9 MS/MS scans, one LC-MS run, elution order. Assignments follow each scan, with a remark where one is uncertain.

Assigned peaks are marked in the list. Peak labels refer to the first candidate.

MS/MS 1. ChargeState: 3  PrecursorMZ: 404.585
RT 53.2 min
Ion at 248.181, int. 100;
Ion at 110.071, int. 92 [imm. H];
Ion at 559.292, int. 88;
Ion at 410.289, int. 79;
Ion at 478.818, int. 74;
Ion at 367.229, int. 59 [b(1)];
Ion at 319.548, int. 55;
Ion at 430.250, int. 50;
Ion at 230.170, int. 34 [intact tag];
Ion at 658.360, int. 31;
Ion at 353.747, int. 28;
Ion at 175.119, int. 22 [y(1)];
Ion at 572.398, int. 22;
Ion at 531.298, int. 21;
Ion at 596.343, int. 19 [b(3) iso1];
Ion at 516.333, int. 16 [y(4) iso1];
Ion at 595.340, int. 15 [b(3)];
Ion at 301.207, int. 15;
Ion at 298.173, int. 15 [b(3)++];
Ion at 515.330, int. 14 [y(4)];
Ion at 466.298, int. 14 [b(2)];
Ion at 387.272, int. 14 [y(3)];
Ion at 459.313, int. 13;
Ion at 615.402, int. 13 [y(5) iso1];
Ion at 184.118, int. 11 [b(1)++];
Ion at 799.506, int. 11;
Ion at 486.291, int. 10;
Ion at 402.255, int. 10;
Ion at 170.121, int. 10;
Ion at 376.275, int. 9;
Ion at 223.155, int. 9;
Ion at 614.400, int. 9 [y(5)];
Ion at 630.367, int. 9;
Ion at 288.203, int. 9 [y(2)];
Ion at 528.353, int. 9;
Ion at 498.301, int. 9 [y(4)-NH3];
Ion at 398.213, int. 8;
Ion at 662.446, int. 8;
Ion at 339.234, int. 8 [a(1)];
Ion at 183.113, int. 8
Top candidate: (tmt)-HVEVQVLR isolated at M+3 [almost certain, 99%]
Intensity explained: 36%

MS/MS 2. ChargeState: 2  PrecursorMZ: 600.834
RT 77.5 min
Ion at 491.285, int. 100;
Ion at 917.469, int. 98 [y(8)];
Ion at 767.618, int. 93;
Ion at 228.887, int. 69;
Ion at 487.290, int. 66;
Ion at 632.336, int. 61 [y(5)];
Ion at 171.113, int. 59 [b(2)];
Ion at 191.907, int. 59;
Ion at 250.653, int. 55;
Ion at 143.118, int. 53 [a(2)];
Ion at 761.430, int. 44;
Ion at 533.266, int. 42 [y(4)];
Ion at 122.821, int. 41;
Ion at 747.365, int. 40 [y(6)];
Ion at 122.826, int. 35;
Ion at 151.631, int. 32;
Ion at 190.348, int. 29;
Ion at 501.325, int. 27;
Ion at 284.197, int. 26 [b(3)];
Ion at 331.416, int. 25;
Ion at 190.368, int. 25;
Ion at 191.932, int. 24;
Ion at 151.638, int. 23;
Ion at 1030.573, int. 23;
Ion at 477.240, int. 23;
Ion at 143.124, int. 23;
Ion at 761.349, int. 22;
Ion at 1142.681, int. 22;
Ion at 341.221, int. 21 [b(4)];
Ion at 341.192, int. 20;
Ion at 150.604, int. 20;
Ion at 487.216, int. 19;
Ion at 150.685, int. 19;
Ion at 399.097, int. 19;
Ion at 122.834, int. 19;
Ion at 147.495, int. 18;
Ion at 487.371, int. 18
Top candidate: AVIGLDVTEQR [almost certain, 99%]
Intensity explained: 28%; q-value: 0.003

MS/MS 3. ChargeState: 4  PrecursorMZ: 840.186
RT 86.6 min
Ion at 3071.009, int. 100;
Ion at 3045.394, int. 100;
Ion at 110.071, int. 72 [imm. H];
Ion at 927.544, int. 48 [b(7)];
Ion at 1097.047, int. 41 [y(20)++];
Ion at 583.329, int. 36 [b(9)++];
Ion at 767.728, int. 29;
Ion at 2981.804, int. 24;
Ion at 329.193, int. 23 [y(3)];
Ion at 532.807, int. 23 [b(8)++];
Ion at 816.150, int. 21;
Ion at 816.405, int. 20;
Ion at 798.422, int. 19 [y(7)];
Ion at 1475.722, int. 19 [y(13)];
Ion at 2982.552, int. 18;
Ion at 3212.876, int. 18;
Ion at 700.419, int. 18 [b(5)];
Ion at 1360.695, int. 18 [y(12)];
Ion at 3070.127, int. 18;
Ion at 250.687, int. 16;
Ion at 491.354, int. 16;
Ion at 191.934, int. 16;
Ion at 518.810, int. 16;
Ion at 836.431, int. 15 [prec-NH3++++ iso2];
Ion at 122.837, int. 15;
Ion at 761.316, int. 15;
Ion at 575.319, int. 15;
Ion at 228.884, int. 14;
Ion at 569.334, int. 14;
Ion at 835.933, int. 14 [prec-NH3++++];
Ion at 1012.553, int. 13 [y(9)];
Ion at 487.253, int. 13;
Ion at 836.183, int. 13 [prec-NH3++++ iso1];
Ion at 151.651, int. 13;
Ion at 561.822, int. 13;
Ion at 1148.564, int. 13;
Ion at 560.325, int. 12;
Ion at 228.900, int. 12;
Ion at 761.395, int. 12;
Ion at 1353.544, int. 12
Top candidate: (tmt)-NAALTLNHTPVQAANHN(deam)GQYTINNQLPGR [highly likely, 90%]
Intensity explained: 39%; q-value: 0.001

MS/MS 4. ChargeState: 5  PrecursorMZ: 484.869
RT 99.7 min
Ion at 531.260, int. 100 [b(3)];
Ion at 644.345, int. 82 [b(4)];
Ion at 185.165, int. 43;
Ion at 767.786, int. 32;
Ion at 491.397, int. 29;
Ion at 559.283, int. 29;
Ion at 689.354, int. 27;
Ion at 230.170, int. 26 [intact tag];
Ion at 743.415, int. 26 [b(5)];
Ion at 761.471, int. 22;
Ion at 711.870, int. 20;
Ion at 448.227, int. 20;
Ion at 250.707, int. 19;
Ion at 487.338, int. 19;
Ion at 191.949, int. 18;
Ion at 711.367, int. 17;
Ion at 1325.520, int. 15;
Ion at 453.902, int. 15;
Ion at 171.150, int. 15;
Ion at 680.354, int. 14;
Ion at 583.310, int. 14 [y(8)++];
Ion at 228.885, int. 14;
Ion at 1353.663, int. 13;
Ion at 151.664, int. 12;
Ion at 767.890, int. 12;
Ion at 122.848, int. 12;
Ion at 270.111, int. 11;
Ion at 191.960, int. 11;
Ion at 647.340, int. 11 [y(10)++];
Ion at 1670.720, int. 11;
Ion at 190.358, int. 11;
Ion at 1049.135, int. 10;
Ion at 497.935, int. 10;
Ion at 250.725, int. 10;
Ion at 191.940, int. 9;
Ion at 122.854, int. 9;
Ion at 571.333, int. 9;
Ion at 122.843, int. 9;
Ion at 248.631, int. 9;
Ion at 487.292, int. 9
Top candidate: (tmt)-DADLVVITAGAPQK(tmt)PGETR with an aluminium ion in place of three protons (+23.958 Da) (unlocalised) [about even, 40%]; or other [about even, 60%]

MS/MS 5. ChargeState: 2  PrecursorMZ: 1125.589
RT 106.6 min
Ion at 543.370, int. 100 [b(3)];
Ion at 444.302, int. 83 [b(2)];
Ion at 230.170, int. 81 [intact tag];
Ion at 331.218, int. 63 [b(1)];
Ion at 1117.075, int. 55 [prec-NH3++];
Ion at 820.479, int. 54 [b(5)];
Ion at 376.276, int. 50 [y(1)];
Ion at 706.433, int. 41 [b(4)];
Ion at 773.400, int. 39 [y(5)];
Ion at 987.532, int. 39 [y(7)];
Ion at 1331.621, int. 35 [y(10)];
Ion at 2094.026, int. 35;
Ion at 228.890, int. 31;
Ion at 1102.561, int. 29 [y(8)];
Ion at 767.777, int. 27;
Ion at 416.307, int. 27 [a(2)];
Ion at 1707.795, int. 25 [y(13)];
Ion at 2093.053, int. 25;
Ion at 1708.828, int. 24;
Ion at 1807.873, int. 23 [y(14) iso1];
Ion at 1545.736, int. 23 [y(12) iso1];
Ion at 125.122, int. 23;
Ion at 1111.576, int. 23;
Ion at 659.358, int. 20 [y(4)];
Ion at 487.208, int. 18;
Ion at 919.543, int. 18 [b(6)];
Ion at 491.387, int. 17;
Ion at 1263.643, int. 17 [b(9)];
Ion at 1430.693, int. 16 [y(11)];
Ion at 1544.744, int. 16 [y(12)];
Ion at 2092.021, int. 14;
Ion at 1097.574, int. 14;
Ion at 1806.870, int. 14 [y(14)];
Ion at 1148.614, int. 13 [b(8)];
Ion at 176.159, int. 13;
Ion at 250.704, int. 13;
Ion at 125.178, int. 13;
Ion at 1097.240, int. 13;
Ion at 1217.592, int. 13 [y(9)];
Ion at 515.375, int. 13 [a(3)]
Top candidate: (tmt)-TIVYNVNDDTLNAD(-h2o)DK(tmt) [about even, 45%]; or (tmt)-TIVYNVNDDTLNADD(-h2o)K(tmt) [about even, 45%]

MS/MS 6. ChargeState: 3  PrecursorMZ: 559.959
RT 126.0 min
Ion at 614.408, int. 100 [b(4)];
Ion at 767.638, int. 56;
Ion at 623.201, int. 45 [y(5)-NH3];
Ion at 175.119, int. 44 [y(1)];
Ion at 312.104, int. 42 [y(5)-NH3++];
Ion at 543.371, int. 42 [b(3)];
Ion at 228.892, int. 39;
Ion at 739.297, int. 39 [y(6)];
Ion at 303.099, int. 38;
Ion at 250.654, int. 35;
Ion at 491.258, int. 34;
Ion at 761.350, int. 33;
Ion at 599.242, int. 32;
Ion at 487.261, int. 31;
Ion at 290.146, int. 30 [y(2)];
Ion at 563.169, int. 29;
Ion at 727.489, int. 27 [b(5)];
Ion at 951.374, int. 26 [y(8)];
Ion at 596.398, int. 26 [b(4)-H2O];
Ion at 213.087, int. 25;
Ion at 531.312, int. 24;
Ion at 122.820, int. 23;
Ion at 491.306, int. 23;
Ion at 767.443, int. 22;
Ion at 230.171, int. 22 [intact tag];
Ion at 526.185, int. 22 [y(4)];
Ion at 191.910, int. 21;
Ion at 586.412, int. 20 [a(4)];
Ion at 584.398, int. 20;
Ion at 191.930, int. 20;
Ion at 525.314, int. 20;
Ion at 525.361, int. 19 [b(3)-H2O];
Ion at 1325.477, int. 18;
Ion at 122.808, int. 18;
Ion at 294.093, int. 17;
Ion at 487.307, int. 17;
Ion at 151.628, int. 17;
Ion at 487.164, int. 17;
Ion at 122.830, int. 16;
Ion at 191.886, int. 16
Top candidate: (tmt)-LLSAIPDVNPDDR with an aluminium ion in place of three protons (+23.958 Da); the site is not settled [highly likely, 90%]

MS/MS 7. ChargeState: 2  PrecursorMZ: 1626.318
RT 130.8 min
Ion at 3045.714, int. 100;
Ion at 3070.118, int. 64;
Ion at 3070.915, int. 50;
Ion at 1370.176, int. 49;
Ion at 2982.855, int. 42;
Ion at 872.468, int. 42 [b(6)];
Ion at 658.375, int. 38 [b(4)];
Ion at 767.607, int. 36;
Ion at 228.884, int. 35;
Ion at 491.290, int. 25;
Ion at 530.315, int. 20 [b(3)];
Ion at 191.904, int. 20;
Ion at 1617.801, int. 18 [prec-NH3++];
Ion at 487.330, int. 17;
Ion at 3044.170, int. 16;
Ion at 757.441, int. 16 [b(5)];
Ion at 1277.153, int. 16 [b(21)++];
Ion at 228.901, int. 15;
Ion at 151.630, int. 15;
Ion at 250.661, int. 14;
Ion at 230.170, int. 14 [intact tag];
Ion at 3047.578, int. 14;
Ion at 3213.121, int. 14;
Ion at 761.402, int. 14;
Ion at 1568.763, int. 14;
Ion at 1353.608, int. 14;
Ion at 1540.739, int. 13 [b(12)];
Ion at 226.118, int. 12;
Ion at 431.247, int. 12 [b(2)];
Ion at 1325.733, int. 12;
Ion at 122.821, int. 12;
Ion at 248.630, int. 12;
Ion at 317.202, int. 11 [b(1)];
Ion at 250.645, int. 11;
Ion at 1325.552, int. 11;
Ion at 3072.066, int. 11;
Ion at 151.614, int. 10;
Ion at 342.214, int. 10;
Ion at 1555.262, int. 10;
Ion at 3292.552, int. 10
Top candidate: (tmt)-SNVQVDTAFYADSLRPAYVPEANGNPQV [highly likely, 90%]
Intensity explained: 22%; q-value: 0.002

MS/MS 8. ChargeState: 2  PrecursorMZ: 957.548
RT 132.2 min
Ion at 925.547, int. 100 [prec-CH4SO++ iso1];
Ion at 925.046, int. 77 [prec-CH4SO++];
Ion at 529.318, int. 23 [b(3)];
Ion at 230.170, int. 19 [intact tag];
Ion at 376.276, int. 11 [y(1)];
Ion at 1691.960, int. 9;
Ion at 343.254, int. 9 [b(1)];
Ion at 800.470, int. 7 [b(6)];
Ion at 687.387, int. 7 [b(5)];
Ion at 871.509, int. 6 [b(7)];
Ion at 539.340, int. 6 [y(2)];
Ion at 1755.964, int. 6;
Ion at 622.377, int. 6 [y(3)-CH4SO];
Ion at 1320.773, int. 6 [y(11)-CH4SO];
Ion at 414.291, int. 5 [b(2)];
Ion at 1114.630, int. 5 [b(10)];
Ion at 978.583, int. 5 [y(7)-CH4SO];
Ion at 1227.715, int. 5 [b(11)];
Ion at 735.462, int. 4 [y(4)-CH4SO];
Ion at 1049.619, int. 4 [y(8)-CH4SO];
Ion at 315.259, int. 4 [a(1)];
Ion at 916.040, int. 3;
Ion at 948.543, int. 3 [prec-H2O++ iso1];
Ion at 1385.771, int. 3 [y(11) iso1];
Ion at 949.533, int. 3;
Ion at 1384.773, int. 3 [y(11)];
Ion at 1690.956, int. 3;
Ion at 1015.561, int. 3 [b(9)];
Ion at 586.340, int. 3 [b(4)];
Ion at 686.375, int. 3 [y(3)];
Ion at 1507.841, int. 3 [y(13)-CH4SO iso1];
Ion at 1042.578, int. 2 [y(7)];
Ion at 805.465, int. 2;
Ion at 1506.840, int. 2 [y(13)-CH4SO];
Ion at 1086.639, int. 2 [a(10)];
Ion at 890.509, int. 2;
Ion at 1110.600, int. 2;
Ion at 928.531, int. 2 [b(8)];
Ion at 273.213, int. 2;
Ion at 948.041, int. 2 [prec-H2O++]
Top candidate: (tmt)-LADGTLAGSVLM(ox)YK(tmt) isolated at M+1 [almost certain, 99%]
Intensity explained: 91%; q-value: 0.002

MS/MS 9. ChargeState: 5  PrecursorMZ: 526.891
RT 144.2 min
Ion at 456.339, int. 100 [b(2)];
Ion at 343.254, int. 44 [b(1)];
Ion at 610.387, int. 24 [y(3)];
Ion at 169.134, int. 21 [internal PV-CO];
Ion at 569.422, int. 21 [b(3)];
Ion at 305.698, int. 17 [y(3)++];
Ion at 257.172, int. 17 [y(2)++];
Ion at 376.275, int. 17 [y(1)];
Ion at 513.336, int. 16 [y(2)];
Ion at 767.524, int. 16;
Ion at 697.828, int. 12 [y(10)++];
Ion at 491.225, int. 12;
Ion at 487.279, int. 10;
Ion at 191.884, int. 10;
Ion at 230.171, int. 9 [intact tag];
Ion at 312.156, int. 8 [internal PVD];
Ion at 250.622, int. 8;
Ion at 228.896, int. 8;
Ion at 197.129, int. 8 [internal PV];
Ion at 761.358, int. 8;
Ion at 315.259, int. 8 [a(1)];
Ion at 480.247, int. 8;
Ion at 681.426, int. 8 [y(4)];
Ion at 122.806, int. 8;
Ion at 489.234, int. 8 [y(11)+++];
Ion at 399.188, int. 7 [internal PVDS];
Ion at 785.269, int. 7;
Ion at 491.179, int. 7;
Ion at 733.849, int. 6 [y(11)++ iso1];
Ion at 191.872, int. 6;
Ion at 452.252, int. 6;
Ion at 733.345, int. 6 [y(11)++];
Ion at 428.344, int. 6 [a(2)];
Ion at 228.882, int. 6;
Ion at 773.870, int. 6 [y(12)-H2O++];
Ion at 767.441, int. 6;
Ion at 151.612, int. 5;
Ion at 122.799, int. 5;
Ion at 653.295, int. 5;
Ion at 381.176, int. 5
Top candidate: (tmt)-LLLPVDSVVAPEFSNDAPHK(tmt) with an aluminium ion in place of three protons (+23.958 Da); the site is not settled [about even, 40%]; or other [about even, 60%]

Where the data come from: The sample derives from Lacticaseibacillus rhamnosus. The study compares the proteomes of naturally secreted extracellular vesicles (EVs) and artificially generated cell-derived vesicles (CDVs) from a water kefir isolate of Lactobacillus rhamnosus. The vesicle types were also compared in antioxidant and anti-inflammatory cell assays. Six samples were TMT 6-plex labelled and pooled into one LC-MS/MS run. Sample conditions: strain: BS-Pro-8 (KCTC 15876BP); material: bacterial vesicles (extracellular vesicles and cell-derived vesicles, pooled); method: TMT 6-plex, nano-LC C18, Orbitrap Exploris 480; tmt channels: extracellular vesicles and cell-derived vesicles. Protease: trypsin. The fragmentation method was HCD.